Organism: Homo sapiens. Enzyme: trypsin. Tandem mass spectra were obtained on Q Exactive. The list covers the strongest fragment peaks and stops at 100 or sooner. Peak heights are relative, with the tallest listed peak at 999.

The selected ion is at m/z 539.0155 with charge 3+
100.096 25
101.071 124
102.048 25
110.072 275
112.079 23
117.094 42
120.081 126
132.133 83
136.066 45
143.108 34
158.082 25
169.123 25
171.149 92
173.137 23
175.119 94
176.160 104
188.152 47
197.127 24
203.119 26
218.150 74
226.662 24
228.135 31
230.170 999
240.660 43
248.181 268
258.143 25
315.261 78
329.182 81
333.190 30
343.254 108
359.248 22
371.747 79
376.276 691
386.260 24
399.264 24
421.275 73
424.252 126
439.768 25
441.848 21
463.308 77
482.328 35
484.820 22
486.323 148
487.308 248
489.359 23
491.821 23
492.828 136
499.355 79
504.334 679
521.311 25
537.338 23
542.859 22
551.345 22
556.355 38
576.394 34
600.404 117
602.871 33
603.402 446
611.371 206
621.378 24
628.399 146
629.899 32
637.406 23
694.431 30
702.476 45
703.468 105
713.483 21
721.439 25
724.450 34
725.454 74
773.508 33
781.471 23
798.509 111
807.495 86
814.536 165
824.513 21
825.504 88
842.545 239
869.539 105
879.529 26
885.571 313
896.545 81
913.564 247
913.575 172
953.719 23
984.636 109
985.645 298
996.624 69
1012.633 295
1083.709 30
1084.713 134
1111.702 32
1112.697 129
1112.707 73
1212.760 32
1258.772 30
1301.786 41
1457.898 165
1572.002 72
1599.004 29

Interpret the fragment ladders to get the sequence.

The precursor appears at m/z 539.0155 with charge 3+; its neutral mass is 1614.025 Da.

The y-ion series, read from the C-terminus, with a start of 19.018 (water plus a proton):
y1 376.276: +357.258 = K(+229.16)
y2 504.334: +128.058 = Q
y3 603.402: +99.068 = V
y4 702.476: +99.074 = V
y5 773.508: +71.032 = A
The whole peptide (MH+) lies 841.52 above the last y ion, matching a gap, left open

b ladder, starting at 1.007 for a proton, read from the N-terminus:
b1 343.254: +342.247 = L/I with the terminal +229.16
b2 499.355: +156.101 = R
b3 628.399: +129.044 = E
b 913.564: +285.165 = possibly V + W (order not shown)
b 1012.633: +99.069 = V
b 1111.702: +99.069 = V
Subtracting water and the last b ion from MH+: 485.32 = possibly K(+229.16) + Q (order not shown)

Between the cleavages of b 628.399 and y 773.508, by the precursor mass: 214.13 = possibly L/I + T (order not shown)

Sequence with mass gaps: [TMT6plex]-LRE{214.13}AVVQK[TMT6plex]. Read L as L or I.

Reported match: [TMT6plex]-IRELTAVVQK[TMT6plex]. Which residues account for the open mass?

214.13: LT, 214.132 by calculation
The peptide's calculated mass is 1614.023 Da.

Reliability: 99%
Explained peaks: 376.276 -> y1; 504.334 -> y2; 603.402 -> y3; 702.476 -> y4; 773.508 -> y5; 343.254 -> b1; 499.355 -> b2; 628.399 -> b3; 913.564 -> b6; 1012.633 -> b7; 1111.702 -> b8; 556.355 -> b8++; 359.248 -> y1-NH3; 486.323 -> y2-H2O; 487.308 -> y2-NH3; 482.328 -> b2-NH3; 611.371 -> b3-NH3; 724.450 -> b4-NH3; 824.513 -> b5-H2O; 825.504 -> b5-NH3; 896.545 -> b6-NH3; 315.261 -> a1; 600.404 -> a3; 885.571 -> a6; 984.636 -> a7; 1083.709 -> a8; 101.071 -> imm(Q); 230.170 -> intact tag